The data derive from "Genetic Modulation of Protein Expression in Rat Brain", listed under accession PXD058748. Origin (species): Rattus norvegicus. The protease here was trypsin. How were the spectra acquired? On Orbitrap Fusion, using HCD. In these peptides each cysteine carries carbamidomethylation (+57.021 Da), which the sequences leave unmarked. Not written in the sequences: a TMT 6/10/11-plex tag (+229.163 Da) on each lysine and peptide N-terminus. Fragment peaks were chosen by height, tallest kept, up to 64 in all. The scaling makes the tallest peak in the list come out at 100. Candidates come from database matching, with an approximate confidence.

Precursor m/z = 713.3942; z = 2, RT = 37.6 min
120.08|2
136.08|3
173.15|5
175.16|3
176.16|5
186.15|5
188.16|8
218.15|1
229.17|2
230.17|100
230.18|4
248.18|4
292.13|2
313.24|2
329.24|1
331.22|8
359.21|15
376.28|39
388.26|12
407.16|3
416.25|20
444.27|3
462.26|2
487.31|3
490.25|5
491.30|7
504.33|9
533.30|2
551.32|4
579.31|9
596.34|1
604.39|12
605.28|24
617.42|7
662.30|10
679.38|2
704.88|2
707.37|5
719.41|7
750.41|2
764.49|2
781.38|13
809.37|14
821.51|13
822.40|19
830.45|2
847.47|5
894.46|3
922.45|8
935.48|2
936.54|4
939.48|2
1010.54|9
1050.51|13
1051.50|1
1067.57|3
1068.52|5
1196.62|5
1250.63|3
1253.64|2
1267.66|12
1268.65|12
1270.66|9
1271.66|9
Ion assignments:
- 376.28: y1
- 504.33: y2
- 617.42: y3
- 764.49: y4
- 821.51: y5
- 936.54: y6
- 1067.57: y7
- 359.21: b1
- 490.25: b2
- 605.28: b3
- 662.30: b4
- 809.37: b5
- 922.45: b6
- 1050.51: b7
- 487.31: y2-NH3
- 331.22: a1
- 462.26: a2
- 781.38: a5
- 894.46: a6
- 704.88: precursor-NH3²⁺
- 120.08: imm. F
- 230.17: tag ion
Possible identities:
1. EMDGFLQK (almost certain)
Mods: only the fixed ones; Elemental formula: C58[13C]8H106N12[15N]2O18S; Precursor error: -0.1 ppm; Intensity explained: 56%; Bonds covered: 7 of 7; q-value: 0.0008